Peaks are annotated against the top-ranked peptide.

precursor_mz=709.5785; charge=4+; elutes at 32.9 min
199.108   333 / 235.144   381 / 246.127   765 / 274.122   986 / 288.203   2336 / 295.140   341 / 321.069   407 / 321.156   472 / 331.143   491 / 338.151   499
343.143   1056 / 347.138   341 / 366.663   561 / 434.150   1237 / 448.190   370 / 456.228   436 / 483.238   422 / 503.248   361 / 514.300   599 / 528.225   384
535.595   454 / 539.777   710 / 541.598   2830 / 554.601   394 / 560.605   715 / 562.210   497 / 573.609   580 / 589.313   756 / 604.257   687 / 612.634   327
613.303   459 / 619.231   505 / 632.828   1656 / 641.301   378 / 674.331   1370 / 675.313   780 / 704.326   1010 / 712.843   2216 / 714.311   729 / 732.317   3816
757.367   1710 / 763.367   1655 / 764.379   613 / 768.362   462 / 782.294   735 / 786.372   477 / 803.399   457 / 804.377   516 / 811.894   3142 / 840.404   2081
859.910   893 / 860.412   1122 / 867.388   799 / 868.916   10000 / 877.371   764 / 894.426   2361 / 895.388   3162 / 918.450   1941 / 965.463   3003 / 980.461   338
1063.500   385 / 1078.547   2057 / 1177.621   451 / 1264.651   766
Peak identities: no ion series assigned
Interpretation: not identified

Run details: The specimen is from Homo sapiens. Sample details: strain: HepG2; material: cells; genotype: overexpression of Flag/SBP-tagged PHF2; extract: streptavidin affinity pull-down; treatment: bait: Flag/SBP-PHF2. Peptides were produced with trypsin as the protease. Data were collected with HCD fragmentation on Q Exactive.